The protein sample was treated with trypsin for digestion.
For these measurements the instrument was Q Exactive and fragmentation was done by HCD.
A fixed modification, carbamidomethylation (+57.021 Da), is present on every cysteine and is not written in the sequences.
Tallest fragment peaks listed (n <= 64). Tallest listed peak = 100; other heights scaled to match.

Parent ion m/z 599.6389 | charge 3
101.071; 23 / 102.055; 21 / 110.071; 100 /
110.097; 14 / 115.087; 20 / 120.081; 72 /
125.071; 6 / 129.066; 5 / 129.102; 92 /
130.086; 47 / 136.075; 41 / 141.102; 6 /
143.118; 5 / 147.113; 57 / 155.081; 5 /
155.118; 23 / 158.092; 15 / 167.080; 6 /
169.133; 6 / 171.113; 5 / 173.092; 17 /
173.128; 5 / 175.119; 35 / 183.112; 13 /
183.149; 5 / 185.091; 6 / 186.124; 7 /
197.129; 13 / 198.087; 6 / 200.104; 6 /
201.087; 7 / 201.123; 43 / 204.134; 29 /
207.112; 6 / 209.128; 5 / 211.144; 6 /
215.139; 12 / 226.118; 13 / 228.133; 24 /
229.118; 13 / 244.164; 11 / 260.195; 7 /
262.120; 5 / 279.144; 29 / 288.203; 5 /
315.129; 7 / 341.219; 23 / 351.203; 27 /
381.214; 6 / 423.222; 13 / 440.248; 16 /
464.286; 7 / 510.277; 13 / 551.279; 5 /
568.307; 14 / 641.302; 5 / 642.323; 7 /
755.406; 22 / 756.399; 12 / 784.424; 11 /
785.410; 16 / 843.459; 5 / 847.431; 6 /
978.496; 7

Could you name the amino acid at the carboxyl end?
The residue is lysine (K).

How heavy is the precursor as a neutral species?
1795.895 Da, the result of (m/z minus 1.00728) times 3.

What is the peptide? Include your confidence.
(+26)-KAVDQHNAEAQDIFGK (fairly confident, 90%)

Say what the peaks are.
{"Q immonium": 101.071, "E immonium": 102.055, "H immonium": 110.071, "F immonium": 120.081, "y1-H2O": 129.102, "y1-NH3": 130.086, "y1": 147.113, "b1": 155.118, "y2-H2O": 186.124, "y2": 204.134, "b2-NH3": 209.128, "internal-NAE": 315.129, "y3": 351.203, "b4-NH3": 423.222, "b4": 440.248, "y4": 464.286, "b5-NH3": 551.279, "b5": 568.307, "y9": 978.496}

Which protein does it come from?
Kinesin-like protein KIF11 (KIF11, P52732), residues 521 to 536.

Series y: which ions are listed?
y1, y2, y3, y4 and y9.